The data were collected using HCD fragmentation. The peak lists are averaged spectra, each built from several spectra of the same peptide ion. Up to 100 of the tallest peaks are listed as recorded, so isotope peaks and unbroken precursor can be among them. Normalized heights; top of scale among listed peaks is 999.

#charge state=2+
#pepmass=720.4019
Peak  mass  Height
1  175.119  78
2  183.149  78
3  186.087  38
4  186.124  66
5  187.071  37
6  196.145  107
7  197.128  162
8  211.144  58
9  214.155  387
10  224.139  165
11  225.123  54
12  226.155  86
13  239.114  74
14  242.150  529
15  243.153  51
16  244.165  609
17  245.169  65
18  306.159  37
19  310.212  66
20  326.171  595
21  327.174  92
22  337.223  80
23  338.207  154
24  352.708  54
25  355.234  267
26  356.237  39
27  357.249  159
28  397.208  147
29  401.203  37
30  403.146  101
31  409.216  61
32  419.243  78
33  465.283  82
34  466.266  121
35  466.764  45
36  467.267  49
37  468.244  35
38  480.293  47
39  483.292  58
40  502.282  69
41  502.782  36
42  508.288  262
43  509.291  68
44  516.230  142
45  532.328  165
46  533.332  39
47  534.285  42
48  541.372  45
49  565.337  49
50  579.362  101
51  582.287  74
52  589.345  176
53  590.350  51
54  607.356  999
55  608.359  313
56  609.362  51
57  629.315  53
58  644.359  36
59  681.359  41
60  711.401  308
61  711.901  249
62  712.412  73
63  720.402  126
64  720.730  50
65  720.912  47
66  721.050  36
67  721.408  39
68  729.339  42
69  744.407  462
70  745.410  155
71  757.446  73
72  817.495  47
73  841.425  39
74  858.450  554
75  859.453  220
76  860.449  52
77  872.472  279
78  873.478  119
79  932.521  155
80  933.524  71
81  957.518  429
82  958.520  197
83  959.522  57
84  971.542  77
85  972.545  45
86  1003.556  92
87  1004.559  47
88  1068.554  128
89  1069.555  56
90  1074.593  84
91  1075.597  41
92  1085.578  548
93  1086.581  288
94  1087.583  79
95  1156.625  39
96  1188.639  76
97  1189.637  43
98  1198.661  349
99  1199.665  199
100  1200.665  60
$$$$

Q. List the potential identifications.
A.
#1 QLIQVNPDILMR (good)

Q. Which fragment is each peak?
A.
175.119 y1
306.159 y2
419.243 y3
532.328 y4
744.407 y6
858.450 y7
957.518 y8
1085.578 y9
1198.661 y10
242.150 b2
355.234 b3
483.292 b4
841.425 y7-NH3
1068.554 y9-NH3
534.285 y9-H2O^2+
224.139 b2-H2O
225.123 b2-NH3
337.223 b3-H2O
338.207 b3-NH3
465.283 b4-H2O
466.266 b4-NH3
565.337 b5-NH3
1003.556 b9-H2O
214.155 a2
711.401 p-H2O^2+
720.402 p^2+
326.171 PDI internal
243.153 b2 13C
327.174 PDI internal 13C
356.237 b3 13C
467.267 b4-NH3 13C
533.332 y4 13C
711.901 p-H2O^2+ 13C
712.412 p-H2O^2+ 13C2
720.912 p^2+ 13C
721.408 p^2+ 13C2
745.410 y6 13C
859.453 y7 13C
860.449 y7 13C2
958.520 y8 13C
959.522 y8 13C2
1004.559 b9-H2O 13C
1069.555 y9-NH3 13C
1086.581 y9 13C
1087.583 y9 13C2
1199.665 y10 13C
1200.665 y10 13C2

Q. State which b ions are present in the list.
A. b2, b3 and b4.

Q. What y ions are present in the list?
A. y1, y2, y3, y4, y6, y7, y8, y9 and y10.